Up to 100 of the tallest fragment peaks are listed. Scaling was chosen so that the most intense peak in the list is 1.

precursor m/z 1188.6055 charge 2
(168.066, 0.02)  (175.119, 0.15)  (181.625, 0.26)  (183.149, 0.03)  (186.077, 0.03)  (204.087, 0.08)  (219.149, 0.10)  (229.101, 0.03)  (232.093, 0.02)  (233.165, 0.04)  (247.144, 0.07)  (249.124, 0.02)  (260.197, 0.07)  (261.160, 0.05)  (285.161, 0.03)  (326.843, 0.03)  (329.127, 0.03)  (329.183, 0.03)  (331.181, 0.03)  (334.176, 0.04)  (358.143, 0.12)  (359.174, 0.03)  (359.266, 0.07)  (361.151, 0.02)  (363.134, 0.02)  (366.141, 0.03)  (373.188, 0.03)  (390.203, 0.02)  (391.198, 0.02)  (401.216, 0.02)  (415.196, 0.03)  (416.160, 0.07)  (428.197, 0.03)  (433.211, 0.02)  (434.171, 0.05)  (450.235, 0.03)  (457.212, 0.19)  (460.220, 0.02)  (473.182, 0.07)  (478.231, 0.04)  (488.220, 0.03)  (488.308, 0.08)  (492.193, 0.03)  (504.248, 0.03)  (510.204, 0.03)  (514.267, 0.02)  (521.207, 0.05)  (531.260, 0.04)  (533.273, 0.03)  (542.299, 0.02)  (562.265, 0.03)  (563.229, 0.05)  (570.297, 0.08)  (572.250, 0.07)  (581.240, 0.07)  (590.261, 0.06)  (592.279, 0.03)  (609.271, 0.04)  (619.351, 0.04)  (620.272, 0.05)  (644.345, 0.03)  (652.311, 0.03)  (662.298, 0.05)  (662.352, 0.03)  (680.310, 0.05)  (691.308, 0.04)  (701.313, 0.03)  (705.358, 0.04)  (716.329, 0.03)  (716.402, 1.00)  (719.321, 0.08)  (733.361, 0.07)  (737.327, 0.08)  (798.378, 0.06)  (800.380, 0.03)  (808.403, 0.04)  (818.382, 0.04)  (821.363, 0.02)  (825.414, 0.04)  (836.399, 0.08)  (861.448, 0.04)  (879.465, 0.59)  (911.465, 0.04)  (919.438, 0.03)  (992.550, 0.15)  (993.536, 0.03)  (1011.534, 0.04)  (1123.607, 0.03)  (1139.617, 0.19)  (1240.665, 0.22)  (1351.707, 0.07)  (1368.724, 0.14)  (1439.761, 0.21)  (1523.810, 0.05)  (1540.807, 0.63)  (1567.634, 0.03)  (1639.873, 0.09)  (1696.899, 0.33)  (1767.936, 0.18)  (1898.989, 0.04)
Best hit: FVSGSMAGVTAQTFIYPMEVLK
Confidence in the match: near certain, 99%
Other candidates: nothing close
Elemental formula: C109H170N24O31S2 | Matched intensity: 71% | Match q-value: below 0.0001 | Neutral mass: 2375.196 Da | Order taken from the database: F1-V2, L21-K22
What each peak is:
716.402  y6
1540.807  y13
879.465  y7
1696.899  y15
1240.665  y10
1439.761  y12
1139.617  y9
457.212  PMEV internal
1767.936  y16
992.550  y8
1368.724  y11
358.143  PME internal
219.149  a2
1639.873  y14
737.327  b8
719.321  b8-18
836.399  b9
488.308  y4
570.297  PMEVL internal
1351.707  y11-17
247.144  b2
359.266  y3
260.197  y2
662.298  b7-18
521.207  YPME internal
261.160  FI internal
680.310  b7
861.448  y7-18
609.271  b6
1898.989  y17
808.403  a9
233.165  FI-28 internal
619.351  y5
818.382  b9-18
334.176  b3
478.231  b5
919.438  b10-18
229.101  PM internal
450.235  a5
359.174  MAGV internal
652.311  a7
329.183  AGVT internal
373.188  b4-18
363.134  SGSM internal
391.198  b4
460.220  b5-18
249.124  TF internal
232.093  SGS internal

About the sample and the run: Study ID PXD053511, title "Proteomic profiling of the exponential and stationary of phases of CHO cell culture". Biological source: Cricetulus griseus. Conditions of this sample: strain: CHO-K1GS (non-antibody producing); material: cell pellet; medium: CD FortiCHO with 4 mM L-glutamine; treatment: cycloheximide before harvest; dose: 100 µg/ml for 5 min; time: 96 h (exponential phase). Proteins were cut into peptides with trypsin. Instrument used: Orbitrap Eclipse. Fragmentation used: HCD.